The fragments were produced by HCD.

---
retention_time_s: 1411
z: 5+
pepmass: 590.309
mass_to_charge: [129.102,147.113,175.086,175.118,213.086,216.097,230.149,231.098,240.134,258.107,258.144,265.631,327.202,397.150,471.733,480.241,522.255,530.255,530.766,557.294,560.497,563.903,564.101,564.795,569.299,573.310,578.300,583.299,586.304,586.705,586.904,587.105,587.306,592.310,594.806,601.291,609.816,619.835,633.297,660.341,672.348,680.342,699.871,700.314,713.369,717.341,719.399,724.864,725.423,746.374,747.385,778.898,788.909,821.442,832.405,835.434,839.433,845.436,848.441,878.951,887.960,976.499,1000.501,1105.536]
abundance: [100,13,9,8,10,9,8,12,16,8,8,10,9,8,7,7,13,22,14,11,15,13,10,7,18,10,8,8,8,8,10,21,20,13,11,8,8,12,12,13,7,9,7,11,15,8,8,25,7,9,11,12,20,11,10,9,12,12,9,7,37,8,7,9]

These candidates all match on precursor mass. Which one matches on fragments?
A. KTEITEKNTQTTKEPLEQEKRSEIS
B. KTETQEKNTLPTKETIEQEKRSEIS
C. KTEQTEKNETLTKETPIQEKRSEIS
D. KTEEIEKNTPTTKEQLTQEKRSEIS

The peptide is KTETQEKNTLPTKETIEQEKRSEIS (B). A count of matched b and y ions gives 9 for A, 17 for B, 7 for C and 4 for D.

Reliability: secure
Annotated peaks:
b2+ 230.15
PTK internal 327.20
b8-NH3++ 471.73
b8++ 480.24
b9-NH3++ 522.26
b9++ 530.77
PTKET internal 557.29
b10-H2O++ 578.30
precursor-H2O^5 586.71
precursor-NH3^5 586.90
precursor-NH3^5 M+1 587.11
b10++ 587.31
y15+++ 592.31
y10++ 609.82
y11++ 660.34
b6-NH3+ 700.31
b6+ 717.34
y6+ 719.40
y12++ 724.86
y13++ 788.91
y14++ 839.43
b7+ 845.44
y7+ 848.44
y15-H2O++ 878.95
y15++ 887.96
y8+ 976.50
y9+ 1105.54